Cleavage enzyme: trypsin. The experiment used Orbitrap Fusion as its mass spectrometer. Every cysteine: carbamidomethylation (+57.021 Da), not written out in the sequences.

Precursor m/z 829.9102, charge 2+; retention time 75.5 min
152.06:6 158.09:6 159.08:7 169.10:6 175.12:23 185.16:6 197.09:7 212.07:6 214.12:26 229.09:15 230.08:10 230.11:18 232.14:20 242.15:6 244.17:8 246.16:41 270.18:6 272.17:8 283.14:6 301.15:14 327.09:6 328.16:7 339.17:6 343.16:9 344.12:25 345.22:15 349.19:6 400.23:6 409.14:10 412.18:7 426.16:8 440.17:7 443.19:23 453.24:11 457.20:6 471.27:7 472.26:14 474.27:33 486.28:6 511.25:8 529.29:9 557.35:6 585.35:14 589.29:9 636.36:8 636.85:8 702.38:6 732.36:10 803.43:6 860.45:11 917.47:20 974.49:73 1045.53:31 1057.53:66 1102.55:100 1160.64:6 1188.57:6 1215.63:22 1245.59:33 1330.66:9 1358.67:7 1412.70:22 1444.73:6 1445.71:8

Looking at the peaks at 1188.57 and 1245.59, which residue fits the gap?
The gap is 57.02, which matches glycine (G), residue mass 57.02.

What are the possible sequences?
{"SAAALGMPLDQTEAQR": "confident"}

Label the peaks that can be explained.
1057.53 is y9, 1245.59 is y11, 175.12 is y1, 230.11 is b3, 301.15 is b4, 453.24 is b6-H2O, 732.36 is y6, 1358.67 is y12, 159.08 is b2, 1188.57 is y10, 242.15 is internal ALG, 158.09 is y1-NH3, 283.14 is b4-H2O
Probably mixed in: VNNDLGAGGGTLDEIGR, 2+, precursor 829.41. Ions: 214.12 is b2, 232.14 is y2, 328.16 is b3, 345.22 is y3, 443.19 is b4, 474.27 is y4, 589.29 is y5, 702.38 is y6, 803.43 is y7, 860.45 is y8, 917.47 is y9, 974.49 is y10, 1045.53 is y11, 1102.55 is y12, 1215.63 is y13, 1330.66 is y14